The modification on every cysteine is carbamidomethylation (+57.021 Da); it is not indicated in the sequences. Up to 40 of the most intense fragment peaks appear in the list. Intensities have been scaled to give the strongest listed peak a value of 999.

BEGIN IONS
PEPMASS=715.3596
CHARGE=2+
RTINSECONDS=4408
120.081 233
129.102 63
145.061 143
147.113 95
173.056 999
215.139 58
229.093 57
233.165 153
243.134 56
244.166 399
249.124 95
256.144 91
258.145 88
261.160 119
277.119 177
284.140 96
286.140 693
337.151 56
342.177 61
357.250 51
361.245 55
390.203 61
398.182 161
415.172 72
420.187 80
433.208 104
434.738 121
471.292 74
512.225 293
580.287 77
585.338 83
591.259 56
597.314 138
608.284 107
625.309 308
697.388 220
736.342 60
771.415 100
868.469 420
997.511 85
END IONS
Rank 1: [Carbamyl]-ELFEPWNNLPK 99%
Mods: carbamylation on the N-terminus; Calculated mass: 1428.7038 Da; Matched intensity: 85%; Protein match: DNA dC->dU-editing enzyme APOBEC-3G (APOBEC3G, Q9HC16); Location: 170-180; Species: Homo sapiens; Precursor neutral mass: 1428.705 Da
Ion assignments:
- 147.113: y1
- 244.166: y2
- 357.250: y3
- 471.292: y4
- 585.338: y5
- 771.415: y6
- 868.469: y7
- 434.738: y7^2+
- 997.511: y8
- 173.056: b1
- 286.140: b2
- 433.208: b3
- 129.102: y1-18
- 145.061: a1
- 258.145: a2
- 229.093: int(NN)
- 233.165: int(LF-28)
- 249.124: int(FE-28)
- 256.144: int(PW-28)
- 261.160: int(LF)
- 277.119: int(FE)
- 284.140: int(PW)
- 342.177: int(NNL)
- 390.203: int(LFE)
- 398.182: int(PWN)
- 415.172: int(WNN)
- 512.225: int(PWNN)
- 625.309: int(PWNNL)
- 120.081: F immonium

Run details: The sample derives from Homo sapiens. The sample: clinical group: histologically normal; time: adult; material: monocytes; extract: basic reversed-phase peptide fractionation; method: basic reversed-phase fractionation, LTQ Orbitrap Elite; fraction: 22. The protease here was trypsin. Peptide fragmentation: HCD.